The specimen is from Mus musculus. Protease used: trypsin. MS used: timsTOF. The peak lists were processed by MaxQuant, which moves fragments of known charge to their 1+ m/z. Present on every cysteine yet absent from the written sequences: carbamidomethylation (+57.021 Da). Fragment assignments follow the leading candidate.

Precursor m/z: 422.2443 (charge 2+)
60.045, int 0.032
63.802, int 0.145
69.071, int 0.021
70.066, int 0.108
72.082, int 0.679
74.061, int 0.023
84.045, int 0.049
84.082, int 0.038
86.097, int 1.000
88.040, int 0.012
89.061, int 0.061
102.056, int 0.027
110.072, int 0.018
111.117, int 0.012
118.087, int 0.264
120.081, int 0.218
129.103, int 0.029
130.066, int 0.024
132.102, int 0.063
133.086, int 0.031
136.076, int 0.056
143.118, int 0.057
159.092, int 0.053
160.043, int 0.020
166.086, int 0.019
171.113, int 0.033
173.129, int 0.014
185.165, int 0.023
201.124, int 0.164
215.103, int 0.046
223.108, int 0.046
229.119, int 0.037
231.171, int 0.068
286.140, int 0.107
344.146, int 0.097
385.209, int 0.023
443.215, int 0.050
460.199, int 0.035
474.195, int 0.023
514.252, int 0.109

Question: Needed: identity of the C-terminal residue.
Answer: V (valine).

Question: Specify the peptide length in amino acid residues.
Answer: Peptide length = 8 residues.

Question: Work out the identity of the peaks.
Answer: {"y(1)": 118.087, "y(2)": 231.171, "b(2)": 229.119, "b(3)": 344.146, "b(4)": 443.215, "b(5)": 514.252, "a(1)": 88.040, "a(2)": 201.124, "int(VA-CO)": 143.118, "int(VA)": 171.113, "int(DV)": 215.103, "int(DVA)": 286.140, "int(DVAV)": 385.209, "V immonium": 72.082, "L/I immonium": 86.097}

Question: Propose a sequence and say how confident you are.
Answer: DLDVAVLV 99%

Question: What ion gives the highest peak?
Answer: That peak, m/z 86.097, is L/I immonium: the immonium ion of leucine or isoleucine.

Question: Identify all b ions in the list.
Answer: b2, b3, b4 and b5.

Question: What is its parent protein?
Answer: Malate dehydrogenase, cytoplasmic (Mdh1, P14152), residues 80 to 87.

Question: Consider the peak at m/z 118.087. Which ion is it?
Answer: m/z 118.087 is y(1): the last residue (V), charge 1+.